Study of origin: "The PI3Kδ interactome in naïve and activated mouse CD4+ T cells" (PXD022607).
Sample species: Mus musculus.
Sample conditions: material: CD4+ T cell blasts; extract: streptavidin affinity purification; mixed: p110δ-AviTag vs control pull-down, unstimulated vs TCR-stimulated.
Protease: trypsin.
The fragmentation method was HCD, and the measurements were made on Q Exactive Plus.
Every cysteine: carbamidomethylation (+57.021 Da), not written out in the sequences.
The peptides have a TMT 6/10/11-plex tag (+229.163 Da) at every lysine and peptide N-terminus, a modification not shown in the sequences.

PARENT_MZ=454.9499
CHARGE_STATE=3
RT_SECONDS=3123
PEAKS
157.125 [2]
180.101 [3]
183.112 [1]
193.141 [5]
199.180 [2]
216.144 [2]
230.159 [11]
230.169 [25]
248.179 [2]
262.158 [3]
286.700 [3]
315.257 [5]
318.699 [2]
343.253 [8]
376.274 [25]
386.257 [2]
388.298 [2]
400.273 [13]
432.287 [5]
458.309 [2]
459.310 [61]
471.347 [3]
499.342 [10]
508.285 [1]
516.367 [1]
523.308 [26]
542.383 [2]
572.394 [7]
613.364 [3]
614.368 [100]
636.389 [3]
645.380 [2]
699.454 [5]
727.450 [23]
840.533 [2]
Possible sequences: {"IGVDLIM(ox)K": 0.99}
Theoretical neutral mass: 1361.8358 Da | Bond coverage: 7 of 7 | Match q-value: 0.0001 | Species: Mus musculus | Order not fixed by the main ion series: none
Marked peaks: 230.159 = y2-CH4SO^2, 230.169 = intact tag, 262.158 = y2^2, 286.700 = y3-CH4SO^2, 315.257 = a1, 318.699 = y3^2, 343.253 = b1, 376.274 = y1, 400.273 = b2, 459.310 = y2-CH4SO, 471.347 = a3, 499.342 = b3, 523.308 = y2, 572.394 = y3-CH4SO, 614.368 = b4, 636.389 = y3, 699.454 = a5, 727.450 = b5, 840.533 = b6